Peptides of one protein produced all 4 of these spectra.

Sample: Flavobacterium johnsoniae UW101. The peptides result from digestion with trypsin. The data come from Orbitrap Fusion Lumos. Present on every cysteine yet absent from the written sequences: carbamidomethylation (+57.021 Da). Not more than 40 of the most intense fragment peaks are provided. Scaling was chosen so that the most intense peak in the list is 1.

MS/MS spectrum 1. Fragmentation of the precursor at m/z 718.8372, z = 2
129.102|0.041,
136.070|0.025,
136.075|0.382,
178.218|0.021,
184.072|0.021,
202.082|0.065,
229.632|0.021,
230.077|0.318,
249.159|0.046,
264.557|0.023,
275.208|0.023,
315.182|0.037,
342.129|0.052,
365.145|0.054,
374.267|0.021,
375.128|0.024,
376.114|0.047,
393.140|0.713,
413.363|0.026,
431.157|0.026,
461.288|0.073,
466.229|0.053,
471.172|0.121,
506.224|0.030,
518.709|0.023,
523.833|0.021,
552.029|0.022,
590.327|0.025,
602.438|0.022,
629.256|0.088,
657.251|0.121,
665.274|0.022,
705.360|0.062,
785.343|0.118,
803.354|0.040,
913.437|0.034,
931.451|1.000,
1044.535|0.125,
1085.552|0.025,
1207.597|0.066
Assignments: 275.208: y(2), 461.288: y(3), 590.327: y(4), 705.360: y(5), 931.451: y(7), 466.229: y(7)²⁺, 1044.535: y(8), 1207.597: y(9), 230.077: b(2), 393.140: b(3), 506.224: b(4), 129.102: y(1)-H2O, 913.437: y(7)-H2O, 375.128: b(3)-H2O, 376.114: b(3)-NH3, 202.082: a(2), 365.145: a(3), 315.182: int. WK, 342.129: int. PED, 431.157: int. DEW, 471.172: int. PEDE, 657.251: int. PEDEW, 785.343: int. PEDEWK, 136.075: imm Y
First choice: NDYIPEDEWKK
Certainty: 99%

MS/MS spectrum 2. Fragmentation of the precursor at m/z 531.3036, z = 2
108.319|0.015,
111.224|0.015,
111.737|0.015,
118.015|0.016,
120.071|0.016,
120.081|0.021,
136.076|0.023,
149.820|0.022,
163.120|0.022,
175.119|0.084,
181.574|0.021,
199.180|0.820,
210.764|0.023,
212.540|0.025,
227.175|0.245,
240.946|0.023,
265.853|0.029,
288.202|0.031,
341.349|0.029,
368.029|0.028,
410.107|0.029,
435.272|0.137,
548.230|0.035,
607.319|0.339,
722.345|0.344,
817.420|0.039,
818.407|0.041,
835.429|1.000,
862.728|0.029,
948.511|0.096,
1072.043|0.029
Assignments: 175.119: y(1), 288.202: y(2), 435.272: y(3), 607.319: y(5), 722.345: y(6), 835.429: y(7), 948.511: y(8), 227.175: b(2), 817.420: y(7)-H2O, 818.407: y(7)-NH3, 199.180: a(2), 120.081: imm F
First choice: LILDGDFIR
Certainty: 99%

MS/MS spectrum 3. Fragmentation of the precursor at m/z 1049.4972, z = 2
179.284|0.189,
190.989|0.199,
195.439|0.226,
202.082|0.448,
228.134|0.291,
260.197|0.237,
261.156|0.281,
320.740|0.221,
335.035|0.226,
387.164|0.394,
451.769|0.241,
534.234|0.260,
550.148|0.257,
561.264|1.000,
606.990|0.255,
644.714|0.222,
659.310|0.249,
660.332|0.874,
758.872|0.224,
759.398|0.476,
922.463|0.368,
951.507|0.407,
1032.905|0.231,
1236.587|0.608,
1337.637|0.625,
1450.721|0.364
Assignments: 261.156: y(2), 561.264: y(6), 660.332: y(7), 759.398: y(8), 922.463: y(9), 1236.587: y(12), 1337.637: y(13), 1450.721: y(14), 202.082: b(2), 387.164: b(4)
First choice: NSNANFLTANEYVVGGADNK
Certainty: 99%

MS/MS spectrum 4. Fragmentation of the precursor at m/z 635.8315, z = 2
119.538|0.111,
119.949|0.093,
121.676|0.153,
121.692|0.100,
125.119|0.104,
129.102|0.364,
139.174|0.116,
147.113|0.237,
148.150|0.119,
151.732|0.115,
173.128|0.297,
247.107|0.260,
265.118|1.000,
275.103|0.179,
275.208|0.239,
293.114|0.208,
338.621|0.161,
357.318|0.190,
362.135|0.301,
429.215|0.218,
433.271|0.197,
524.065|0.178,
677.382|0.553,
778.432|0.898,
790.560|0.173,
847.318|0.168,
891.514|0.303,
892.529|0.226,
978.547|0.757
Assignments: 147.113: y(1), 275.208: y(2), 677.382: y(6), 778.432: y(7), 891.514: y(8), 978.547: y(9), 293.114: b(2), 129.102: y(1)-H2O, 275.103: b(2)-H2O, 362.135: b(3)-H2O, 265.118: a(2)
First choice: EYSITSLSDKK
Certainty: 99%

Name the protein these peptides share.
Melibiase A (Fjoh_4436, A5FBH3).

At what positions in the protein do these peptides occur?
NDYIPEDEWKK (45-55), LILDGDFIR (299-307), EYSITSLSDKK (504-514), NSNANFLTANEYVVGGADNK (662-681).

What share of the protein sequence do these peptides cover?
4% of the sequence (51 out of 1172 residues).